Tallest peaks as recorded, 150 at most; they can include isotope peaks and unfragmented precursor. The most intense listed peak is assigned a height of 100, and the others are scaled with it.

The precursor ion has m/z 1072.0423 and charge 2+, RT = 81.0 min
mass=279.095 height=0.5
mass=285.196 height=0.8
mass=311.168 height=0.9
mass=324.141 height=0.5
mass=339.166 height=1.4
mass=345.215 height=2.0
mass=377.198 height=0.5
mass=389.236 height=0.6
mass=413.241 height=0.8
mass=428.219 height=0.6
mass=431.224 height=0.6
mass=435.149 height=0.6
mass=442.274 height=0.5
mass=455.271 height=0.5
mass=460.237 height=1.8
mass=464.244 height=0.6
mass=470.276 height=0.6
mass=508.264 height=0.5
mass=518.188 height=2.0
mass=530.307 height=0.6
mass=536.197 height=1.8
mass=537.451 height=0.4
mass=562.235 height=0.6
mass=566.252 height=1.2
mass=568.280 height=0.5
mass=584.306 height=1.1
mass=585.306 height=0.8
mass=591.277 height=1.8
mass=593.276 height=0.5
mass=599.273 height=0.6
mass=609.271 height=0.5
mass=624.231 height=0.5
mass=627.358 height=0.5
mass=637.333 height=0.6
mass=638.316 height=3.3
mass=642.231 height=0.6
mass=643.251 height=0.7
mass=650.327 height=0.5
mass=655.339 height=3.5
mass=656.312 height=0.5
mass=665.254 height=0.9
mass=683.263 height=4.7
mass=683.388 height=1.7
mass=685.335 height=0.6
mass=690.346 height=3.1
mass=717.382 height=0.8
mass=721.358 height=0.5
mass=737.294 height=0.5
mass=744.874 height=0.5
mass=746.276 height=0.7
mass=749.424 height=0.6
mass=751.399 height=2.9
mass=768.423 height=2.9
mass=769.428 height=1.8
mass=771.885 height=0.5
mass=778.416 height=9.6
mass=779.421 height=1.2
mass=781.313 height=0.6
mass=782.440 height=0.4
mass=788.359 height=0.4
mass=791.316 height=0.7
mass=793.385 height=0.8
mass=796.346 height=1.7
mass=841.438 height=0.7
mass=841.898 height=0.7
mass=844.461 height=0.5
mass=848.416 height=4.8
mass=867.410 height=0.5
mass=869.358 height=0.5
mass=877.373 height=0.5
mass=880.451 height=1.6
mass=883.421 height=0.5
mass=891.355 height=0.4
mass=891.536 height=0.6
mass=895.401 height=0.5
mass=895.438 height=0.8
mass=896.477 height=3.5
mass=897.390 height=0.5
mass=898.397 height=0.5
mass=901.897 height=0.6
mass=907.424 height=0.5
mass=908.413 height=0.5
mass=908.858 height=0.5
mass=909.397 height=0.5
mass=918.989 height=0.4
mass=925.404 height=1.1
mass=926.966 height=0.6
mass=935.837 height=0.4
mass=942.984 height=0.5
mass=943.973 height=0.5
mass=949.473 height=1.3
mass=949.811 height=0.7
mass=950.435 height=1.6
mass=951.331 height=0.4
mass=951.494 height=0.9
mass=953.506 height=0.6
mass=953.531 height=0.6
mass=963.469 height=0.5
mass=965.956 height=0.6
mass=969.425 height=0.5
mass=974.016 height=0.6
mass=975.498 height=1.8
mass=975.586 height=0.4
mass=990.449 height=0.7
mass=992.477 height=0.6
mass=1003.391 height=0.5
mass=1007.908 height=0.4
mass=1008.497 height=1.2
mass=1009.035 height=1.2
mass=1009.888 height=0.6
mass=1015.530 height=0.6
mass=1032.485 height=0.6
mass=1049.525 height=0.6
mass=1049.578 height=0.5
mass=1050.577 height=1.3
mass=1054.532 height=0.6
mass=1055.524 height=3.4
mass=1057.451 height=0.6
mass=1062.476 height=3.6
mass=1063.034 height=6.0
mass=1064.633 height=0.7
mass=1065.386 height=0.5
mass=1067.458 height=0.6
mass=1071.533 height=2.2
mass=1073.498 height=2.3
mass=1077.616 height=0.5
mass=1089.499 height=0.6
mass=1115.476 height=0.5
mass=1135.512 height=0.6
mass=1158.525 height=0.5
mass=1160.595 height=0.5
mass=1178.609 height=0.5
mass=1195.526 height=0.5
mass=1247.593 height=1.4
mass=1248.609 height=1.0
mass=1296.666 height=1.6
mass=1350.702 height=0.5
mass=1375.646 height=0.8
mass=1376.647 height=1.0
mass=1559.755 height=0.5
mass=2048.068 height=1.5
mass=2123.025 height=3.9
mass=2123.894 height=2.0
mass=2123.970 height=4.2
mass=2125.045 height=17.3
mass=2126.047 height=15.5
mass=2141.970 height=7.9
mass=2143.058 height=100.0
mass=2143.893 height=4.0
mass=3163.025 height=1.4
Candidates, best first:
1) QNILDALQGNEVGTVMDPTK	90%
Modified residues: none
Molecular formula: C90H151N25O33S
Precursor mass error: +3.4 ppm
Backbone bonds with an ion: 10 of 19
Order not shown by the fragments: Q1-D5, N10-V12, G13-T14, P18-K20
Identified fragments: 345.215: y(3) | 460.237: y(4) | 591.277: y(5) | 690.346: y(6) | 848.416: y(8) | 1247.593: y(12) | 1375.646: y(13) | 744.874: y(14)(2+) | 1559.755: y(15) | 584.306: b(5) | 655.339: b(6) | 768.423: b(7) | 896.477: b(8) | 953.506: b(9) | 771.885: y(15)-NH3(2+) | 339.166: b(3)-NH3 | 637.333: b(6)-H2O | 638.316: b(6)-NH3 | 751.399: b(7)-NH3 | 1049.525: b(10)-H2O | 1063.034: precursor-H2O(2+) | 2143.058: precursor | 585.306: b(5) isotope | 769.428: b(7) isotope | 1376.647: y(13) isotope

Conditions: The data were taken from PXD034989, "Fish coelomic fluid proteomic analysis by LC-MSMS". Proteins were digested with trypsin. The measurements were made on timsTOF Pro.